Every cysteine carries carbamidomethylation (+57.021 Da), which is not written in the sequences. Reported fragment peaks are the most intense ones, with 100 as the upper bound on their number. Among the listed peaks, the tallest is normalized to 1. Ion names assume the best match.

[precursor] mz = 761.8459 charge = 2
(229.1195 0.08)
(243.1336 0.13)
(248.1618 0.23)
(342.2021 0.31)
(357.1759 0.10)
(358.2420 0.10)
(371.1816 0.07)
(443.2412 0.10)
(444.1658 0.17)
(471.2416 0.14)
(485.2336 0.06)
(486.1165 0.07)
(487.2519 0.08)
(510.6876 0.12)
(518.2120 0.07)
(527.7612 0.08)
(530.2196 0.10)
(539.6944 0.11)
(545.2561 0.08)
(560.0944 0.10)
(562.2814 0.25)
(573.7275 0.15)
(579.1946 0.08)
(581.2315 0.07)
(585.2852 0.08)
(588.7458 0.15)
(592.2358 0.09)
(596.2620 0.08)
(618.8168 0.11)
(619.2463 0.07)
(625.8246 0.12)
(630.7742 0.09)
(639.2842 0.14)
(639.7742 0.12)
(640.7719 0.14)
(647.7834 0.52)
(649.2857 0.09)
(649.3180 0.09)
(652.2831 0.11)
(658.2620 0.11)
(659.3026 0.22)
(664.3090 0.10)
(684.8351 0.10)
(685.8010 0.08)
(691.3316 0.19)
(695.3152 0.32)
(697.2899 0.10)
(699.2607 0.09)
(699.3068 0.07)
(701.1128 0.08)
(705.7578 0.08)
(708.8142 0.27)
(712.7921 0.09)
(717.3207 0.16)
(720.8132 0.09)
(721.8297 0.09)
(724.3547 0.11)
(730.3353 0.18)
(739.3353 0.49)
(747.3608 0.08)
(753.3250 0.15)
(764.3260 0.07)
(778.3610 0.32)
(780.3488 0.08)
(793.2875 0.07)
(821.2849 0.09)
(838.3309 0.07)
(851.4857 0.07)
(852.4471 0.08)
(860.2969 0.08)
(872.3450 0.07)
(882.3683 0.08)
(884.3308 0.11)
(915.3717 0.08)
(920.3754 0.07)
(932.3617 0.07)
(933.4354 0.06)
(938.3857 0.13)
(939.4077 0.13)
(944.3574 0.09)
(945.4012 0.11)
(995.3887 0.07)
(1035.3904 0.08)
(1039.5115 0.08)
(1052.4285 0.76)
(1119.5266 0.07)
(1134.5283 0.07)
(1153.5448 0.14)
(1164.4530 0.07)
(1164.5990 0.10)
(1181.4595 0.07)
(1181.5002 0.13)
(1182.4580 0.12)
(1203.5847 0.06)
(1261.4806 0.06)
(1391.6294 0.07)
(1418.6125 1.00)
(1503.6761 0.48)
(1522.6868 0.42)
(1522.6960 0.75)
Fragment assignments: [(229.1195, "b2"), (248.1618, "y2"), (342.2021, "b3"), (357.1759, "int. LEN"), (471.2416, "b4"), (487.2519, "y4-H2O"), (518.2120, "y9-NH3²⁺"), (545.2561, "y5-NH3"), (562.2814, "y5"), (585.2852, "b5"), (647.7834, "y11²⁺"), (691.3316, "y6"), (695.3152, "y12-H2O²⁺"), (753.3250, "parent-NH3²⁺"), (778.3610, "y7"), (920.3754, "y8-H2O"), (938.3857, "y8"), (944.3574, "b8-NH3"), (1035.3904, "y9-NH3"), (1052.4285, "y9"), (1164.4530, "y10-NH3"), (1181.4595, "y10")]
Match: DILENCSEGEQTK
Assignment confidence: high
Chemical formula: C60H99N17O27S | Calculated monoisotopic mass: 1521.6617 Da | Precursor error: +10.2 ppm | Share of listed intensity explained: 29% | Cleavages seen: 8 of 12 | Taxon: Flavobacterium johnsoniae | Neutral mass: 1521.677 Da | Residues the ladder does not order: D1-I2, G9-Q11, T12-K13

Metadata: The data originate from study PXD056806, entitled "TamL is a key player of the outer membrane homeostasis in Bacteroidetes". The sample comes from Flavobacterium johnsoniae. Experimental condition: medium: CYE medium. Digestion of the proteins employed trypsin. The spectra were recorded on timsTOF Pro.